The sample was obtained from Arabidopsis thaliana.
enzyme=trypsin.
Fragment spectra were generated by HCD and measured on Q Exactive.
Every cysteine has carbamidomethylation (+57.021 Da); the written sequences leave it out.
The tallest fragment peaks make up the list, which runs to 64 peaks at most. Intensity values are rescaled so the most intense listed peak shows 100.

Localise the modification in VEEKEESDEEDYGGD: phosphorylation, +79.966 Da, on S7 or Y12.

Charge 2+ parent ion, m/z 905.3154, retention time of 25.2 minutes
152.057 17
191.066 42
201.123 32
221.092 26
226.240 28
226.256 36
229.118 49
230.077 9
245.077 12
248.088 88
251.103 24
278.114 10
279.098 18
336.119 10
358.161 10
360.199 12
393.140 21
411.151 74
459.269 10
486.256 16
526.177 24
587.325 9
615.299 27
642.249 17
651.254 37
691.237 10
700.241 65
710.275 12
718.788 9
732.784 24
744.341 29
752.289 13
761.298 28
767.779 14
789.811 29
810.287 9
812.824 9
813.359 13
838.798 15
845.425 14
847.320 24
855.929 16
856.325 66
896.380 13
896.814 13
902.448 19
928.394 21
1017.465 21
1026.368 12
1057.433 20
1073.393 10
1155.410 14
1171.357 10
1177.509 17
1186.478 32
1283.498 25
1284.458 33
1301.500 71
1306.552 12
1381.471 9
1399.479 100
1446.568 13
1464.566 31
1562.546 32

Site assignment: S7 (VEEKEES(+79.97)DEEDYGGD). Supporting ion data: y4 at 411.151, b11^2+ at 700.241 and b11 at 1399.479. Fit: S7, not Y12.

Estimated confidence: 99%
Annotation: 191.066 (y2), 248.088 (y3), 411.151 (y4), 526.177 (y5), 229.118 (b2), 358.161 (b3), 486.256 (b4), 615.299 (b5), 744.341 (b6), 1026.368 (b8), 1155.410 (b9), 1284.458 (b10), 1399.479 (b11), 700.241 (b11^2+), 1562.546 (b12), 810.287 (b13^2+), 838.798 (b14^2+), 230.077 (y3-H2O), 393.140 (y4-H2O), 813.359 (b7-H3PO4), 928.394 (b8-H3PO4), 1057.433 (b9-H3PO4), 1186.478 (b10-H3PO4), 1301.500 (b11-H3PO4), 1381.471 (b11-H2O), 651.254 (b11-H3PO4^2+), 691.237 (b11-H2O^2+), 1464.566 (b12-H3PO4), 732.784 (b12-H3PO4^2+), 761.298 (b13-H3PO4^2+), 789.811 (b14-H3PO4^2+), 201.123 (a2), 856.325 (prec-H3PO4^2+), 221.092 (internal YG), 245.077 (internal DE), 251.103 (internal DY-CO), 278.114 (internal YGG), 279.098 (internal DY), 336.119 (internal DYG)